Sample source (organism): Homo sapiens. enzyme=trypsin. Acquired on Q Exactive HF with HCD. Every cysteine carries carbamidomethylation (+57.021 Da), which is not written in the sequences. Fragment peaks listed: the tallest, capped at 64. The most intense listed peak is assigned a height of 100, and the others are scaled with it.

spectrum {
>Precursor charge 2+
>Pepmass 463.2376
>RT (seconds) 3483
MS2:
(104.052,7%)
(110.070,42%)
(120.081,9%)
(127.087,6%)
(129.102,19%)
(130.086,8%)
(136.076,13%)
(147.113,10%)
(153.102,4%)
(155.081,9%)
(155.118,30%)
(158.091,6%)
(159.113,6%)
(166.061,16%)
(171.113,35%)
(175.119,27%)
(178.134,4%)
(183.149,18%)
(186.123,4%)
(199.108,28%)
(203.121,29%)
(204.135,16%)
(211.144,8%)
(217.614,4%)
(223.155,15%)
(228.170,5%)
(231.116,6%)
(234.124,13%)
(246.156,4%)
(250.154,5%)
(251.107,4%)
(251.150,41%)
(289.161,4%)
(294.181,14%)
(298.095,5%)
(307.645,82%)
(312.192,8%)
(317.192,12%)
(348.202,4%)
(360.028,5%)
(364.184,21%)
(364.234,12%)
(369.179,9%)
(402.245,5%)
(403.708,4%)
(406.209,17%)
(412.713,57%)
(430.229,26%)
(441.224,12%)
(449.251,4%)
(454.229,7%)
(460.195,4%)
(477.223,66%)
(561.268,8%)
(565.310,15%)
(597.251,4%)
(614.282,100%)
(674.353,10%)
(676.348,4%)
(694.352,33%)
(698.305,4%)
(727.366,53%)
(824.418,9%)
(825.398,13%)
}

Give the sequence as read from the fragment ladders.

The uncharged mass of the precursor at m/z 463.2376 (2+) is 924.461 Da.

y-ion series, C-terminus onward, starting at 19.018 (water plus a proton):
y1 175.119: +156.101 = R
y2 246.156: +71.037 = A
y3 317.192: +71.036 = A
y4 477.223: +160.031 = C(+57.02)
y5 614.282: +137.059 = H
y6 727.366: +113.084 = L/I
y7 824.418: +97.052 = P
The whole peptide (MH+) lies 101.05 above the last y ion, matching T

We read the b series from the N-terminus, starting from a proton (1.007):
b2 199.108: +198.101 = a gap consistent with P + T
b3 312.192: +113.084 = L/I
b4 449.251: +137.059 = H

Matched to TPLHCAAR, 924.460 Da calc. Note that the steps do not separate L from I.

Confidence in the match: secure, 99%
Peak annotations: imm H 110.070; y1-NH3+ 158.091; a2+ 171.113; y1+ 175.119; int. PL-CO 183.149; b2+ 199.108; int. PL 211.144; int. LH-CO 223.155; y2+ 246.156; int. LH 251.150; b3-H2O+ 294.181; int. HC 298.095; y5++ 307.645; b3+ 312.192; y3+ 317.192; int. PLH 348.202; y6++ 364.184; y7++ 412.713; b4+ 449.251; precursor-H2O++ 454.229; y4-NH3+ 460.195; y4+ 477.223; y5-NH3+ 597.251; y5+ 614.282; y6+ 727.366; y7+ 824.418